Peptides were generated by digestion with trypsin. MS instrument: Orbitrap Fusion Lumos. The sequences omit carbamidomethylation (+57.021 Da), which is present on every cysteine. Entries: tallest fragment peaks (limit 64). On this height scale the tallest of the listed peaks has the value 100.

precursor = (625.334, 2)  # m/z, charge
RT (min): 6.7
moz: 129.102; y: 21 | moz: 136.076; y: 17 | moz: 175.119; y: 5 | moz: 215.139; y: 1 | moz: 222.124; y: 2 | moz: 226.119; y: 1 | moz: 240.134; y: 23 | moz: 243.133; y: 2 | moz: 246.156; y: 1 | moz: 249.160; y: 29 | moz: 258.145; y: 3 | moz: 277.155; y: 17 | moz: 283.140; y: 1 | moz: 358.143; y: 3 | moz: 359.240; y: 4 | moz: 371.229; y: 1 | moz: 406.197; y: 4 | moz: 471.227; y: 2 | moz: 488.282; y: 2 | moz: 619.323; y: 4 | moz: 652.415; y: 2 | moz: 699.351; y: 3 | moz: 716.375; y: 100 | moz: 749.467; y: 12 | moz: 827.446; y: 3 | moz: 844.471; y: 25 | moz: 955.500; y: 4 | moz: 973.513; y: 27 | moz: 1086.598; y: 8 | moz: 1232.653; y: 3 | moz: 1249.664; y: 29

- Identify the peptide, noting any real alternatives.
  YLEKPMEIAR
ID confidence: 99%

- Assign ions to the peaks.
  y1 at 175.119 | y2 at 246.156 | y3 at 359.240 | y4 at 488.282 | y5 at 619.323 | y6 at 716.375 | y7 at 844.471 | y8 at 973.513 | y9 at 1086.598 | b2 at 277.155 | b3 at 406.197 | y6-NH3 at 699.351 | y7-NH3 at 827.446 | y8-H2O at 955.500 | a2 at 249.160 | p at 1249.664 | int. LE-CO at 215.139 | int. EK-H2O at 240.134 | int. LE at 243.133 | int. EK at 258.145 | int. PME at 358.143 | int. LEK at 371.229 | int. PMEI at 471.227 | imm Y at 136.076

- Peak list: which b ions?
  b2 and b3.

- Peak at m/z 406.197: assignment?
  The annotation at m/z 406.197 is b3, which stands for the first 3 residues (YLE), charge 1+.